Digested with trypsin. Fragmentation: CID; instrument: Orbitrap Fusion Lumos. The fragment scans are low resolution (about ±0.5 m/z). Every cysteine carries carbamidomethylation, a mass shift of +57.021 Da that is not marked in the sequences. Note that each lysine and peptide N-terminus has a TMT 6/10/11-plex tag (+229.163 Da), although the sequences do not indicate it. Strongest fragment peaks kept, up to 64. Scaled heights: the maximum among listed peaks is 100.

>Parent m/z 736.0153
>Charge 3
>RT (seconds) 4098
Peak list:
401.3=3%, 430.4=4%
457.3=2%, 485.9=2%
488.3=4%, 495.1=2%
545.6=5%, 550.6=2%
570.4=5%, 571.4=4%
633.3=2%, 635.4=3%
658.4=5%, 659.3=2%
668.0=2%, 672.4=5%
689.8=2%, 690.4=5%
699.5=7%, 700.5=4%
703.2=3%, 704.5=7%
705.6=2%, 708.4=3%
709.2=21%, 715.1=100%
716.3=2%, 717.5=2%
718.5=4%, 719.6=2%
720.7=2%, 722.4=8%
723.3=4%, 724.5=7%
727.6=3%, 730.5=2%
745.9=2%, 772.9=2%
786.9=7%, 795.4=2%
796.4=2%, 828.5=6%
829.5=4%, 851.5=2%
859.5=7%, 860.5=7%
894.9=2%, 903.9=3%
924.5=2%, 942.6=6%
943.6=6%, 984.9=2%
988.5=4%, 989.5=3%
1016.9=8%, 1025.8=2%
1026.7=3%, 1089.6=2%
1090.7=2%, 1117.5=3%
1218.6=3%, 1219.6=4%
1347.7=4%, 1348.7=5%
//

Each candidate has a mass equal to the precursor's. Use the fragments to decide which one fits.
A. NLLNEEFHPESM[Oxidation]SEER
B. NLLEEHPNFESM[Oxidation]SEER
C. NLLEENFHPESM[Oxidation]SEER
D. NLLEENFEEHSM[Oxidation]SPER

Option D. The number of matched b and y ions is 6 for A, 6 for B, 9 for C and 20 for D.

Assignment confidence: high
Marked peaks: y(3) = 401.3; b(2) = 457.3; y(4) = 488.3; b(3) = 570.4; y(5) = 635.4; b(4) = 699.5; y(6) = 722.4; y(6) 13C = 723.3; b(5) = 828.5; b(5) 13C = 829.5; y(7) = 859.5; b(6) = 942.6; y(8) = 988.5; y(8) 13C = 989.5; b(15)++ = 1016.9; b(7) = 1089.6; y(9) = 1117.5; b(8) = 1218.6; b(9) = 1347.7